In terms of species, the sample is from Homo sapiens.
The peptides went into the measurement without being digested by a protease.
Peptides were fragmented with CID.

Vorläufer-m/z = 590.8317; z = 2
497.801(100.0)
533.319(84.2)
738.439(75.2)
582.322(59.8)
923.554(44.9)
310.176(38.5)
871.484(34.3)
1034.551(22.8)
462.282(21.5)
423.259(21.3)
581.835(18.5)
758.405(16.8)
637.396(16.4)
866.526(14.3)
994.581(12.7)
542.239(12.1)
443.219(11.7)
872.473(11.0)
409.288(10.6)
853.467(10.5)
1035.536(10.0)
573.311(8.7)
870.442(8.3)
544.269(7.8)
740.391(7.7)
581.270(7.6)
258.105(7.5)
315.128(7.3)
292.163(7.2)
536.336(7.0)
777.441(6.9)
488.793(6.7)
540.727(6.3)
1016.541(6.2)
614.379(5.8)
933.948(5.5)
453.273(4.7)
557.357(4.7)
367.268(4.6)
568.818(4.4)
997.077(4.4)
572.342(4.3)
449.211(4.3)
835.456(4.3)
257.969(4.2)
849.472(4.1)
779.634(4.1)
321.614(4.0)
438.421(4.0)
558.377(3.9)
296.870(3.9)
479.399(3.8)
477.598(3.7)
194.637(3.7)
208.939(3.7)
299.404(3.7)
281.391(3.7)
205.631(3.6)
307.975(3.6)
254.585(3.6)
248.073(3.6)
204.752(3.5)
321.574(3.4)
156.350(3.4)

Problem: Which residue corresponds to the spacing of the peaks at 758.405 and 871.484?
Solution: The gap comes to 113.079. The residue that fits is leucine or isoleucine (L/I), residue mass 113.084.

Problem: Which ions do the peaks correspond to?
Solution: y2 +YK at 310.176 | y3 +L at 423.259 | y4 +I at 536.336 | y5 +T at 637.396 | y6 +T at 738.439 | y7 +K at 866.526 | y8 +G at 923.554 | y8 2+ at 462.282 | y9 +A at 994.581 | y9 2+ at 497.801 | y10 2+ +A at 533.319 | b3 +DAA at 258.105 | b4 +G at 315.128 | b5 +K at 443.219 | b6 +T at 544.269 | b8 +TI at 758.405 | b9 +L at 871.484 | b10 +Y at 1034.551 | y2-H2O at 292.163 | y8-H2O 2+ at 453.273 | y9-H2O 2+ at 488.793 | b8-H2O at 740.391 | b9-H2O at 853.467 | b10-H2O at 1016.541 | precursor-H2O 2+ at 581.835 | precursor-NH3 2+ at 582.322

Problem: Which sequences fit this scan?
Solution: DAAGKTTILYK (confident)

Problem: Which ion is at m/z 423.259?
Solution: You are looking at y3 at m/z 423.259, which corresponds to the last 3 residues (LYK), charge 1+.

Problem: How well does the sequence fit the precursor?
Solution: Error in ppm: -0.9 (calculated m/z 590.8322).

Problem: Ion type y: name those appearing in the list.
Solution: y2, y3, y4, y5, y6, y7, y8, y9 and y10.